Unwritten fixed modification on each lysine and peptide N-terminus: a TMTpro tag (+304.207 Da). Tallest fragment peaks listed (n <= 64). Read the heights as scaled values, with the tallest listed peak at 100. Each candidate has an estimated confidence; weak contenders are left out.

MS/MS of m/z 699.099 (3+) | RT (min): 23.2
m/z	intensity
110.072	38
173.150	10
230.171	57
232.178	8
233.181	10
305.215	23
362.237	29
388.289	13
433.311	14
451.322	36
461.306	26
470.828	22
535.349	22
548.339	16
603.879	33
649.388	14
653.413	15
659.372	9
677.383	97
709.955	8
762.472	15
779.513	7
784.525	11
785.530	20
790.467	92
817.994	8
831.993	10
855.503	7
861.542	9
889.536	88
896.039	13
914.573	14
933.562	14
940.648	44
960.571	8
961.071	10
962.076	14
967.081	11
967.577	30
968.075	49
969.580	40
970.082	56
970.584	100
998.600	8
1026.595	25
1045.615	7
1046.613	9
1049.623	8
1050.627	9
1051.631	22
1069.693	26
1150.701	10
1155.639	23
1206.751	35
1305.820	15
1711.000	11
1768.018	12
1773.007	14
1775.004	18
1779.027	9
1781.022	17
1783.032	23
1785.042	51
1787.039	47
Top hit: GVSEIVHEGKK
Estimated confidence: very high
Alternative assignments: none close
Mods: only the fixed ones
Chemical formula: C75[13C]21H162N18[15N]6O26
Theoretical neutral mass: 2094.2619 Da
Explained intensity: 50%
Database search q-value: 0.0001
Protein: Fatty acid-binding protein, liver (Fabp1, P12710)
Position in protein: 37-47
Protein's organism: Mus musculus
Neutral mass: 2094.275 Da
Ions assigned: b(4) 677.383, b(5) 790.467, b(6) 889.536, y(3) 940.648, immonium H 110.072, y(1) 451.322, y(5) 1206.751, y(5)++ 603.879, b(1) 362.237, y(4) 1069.693, b(2) 461.306, b(7) 1026.595, intact tag 305.215, b(8) 1155.639, y(3)++ 470.828, y(4)++ 535.349, b(3) 548.339, a(5) 762.472, y(6)++ 653.413, y(6) 1305.820, a(2) 433.311, a(4) 649.388, b(4)-H2O 659.372, a(6) 861.542, y(7)++ 709.955, y(9)++ 817.994, a(7) 998.600

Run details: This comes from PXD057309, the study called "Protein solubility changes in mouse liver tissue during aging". The biological source of the sample is Mus musculus. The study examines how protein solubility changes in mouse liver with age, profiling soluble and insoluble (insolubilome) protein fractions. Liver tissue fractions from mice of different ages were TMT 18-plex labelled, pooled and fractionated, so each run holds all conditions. Sample details: run type: fraction series; material: liver; fraction: 48. The proteins were cleaved with trypsin. Recorded with HCD fragmentation (instrument: Orbitrap Exploris 480).